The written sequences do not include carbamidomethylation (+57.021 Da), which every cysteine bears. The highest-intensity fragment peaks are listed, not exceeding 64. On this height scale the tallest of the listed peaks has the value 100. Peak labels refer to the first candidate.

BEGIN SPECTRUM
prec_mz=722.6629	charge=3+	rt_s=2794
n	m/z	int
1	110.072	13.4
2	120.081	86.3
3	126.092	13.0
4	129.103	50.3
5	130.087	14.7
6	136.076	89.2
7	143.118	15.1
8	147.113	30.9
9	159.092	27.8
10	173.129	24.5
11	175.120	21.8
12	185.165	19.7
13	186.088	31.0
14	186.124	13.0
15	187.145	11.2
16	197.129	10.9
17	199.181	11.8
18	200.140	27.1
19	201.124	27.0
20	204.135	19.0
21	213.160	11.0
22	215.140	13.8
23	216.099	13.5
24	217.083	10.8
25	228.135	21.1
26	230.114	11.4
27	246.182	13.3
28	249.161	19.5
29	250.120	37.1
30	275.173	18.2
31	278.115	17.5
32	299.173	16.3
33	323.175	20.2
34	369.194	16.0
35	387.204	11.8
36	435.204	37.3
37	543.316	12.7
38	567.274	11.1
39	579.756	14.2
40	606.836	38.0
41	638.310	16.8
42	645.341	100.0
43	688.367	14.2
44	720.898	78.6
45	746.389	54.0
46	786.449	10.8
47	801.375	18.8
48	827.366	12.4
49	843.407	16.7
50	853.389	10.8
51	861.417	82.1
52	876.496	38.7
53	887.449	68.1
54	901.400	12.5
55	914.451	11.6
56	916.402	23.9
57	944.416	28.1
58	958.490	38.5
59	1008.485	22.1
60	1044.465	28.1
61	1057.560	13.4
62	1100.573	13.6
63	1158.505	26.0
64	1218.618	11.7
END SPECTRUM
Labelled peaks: Imm-H 110.072, Imm-F 120.081, y1-H2O+ 129.103, y1-NH3+ 130.087, Imm-Y 136.076, y1+ 147.113, b2+ 186.088, y2-H2O+ 186.124, NL-CO internal 200.140, y2+ 204.135, DT internal 217.083, NL internal 228.135, y3+ 275.173, b3+ 299.173, y6++ 323.175, y4+ 435.204, b5+ 567.274, b10++ 579.756, b6+ 638.310, y6+ 645.341, y7+ 746.389, b7+ 801.375, y8-H2O+ 843.407, y8+ 861.417, b8+ 916.402, y9+ 1008.485, b9+ 1044.465, b10+ 1158.505
Possible peptides:
#1 ANLMHAYDQNFDTPICAGK, probability 0.99
Formula: C93H140N26O30S2
Share of listed intensity explained: 55%
Cleavages seen: 15 of 18
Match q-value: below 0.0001
Precursor neutral mass: 2164.967 Da

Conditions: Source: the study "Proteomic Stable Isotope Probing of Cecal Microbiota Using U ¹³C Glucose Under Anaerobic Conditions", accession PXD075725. Sample conditions: organism: mouse cecal microbiota; treatment: 100% U-13C glucose labelling; medium: deoxygenated M9 medium with 0.3 g/L sodium thioglycolate; setting: anaerobic incubation. Cleavage enzyme: trypsin. Instrument: Orbitrap Fusion Lumos; fragmentation: HCD.